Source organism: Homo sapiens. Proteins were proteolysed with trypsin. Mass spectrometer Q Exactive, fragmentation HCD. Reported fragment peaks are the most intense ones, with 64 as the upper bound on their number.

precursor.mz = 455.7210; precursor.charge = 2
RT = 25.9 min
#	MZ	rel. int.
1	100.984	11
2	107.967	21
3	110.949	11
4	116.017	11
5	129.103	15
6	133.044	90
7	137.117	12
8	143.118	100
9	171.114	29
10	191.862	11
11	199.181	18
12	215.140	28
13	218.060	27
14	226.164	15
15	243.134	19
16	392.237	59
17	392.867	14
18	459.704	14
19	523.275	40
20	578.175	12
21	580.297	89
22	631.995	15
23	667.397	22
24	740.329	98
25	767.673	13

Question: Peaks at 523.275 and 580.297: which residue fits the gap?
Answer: Delta = 57.022; match: glycine (G) (residue mass 57.021).

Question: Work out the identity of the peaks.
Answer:
| m/z | ion |
|---|---|
| 392.237 | y4 |
| 523.275 | y5 |
| 580.297 | y6 |
| 740.329 | y7 |
| 171.114 | b2 |
| 143.118 | a2 |
| 218.060 | int C(+57.02)G |
| 133.044 | imm C(cam) |

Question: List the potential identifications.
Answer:
  GLC(+57.02)GMGGPR(+6.02) [99%]

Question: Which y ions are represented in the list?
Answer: y4, y5, y6 and y7.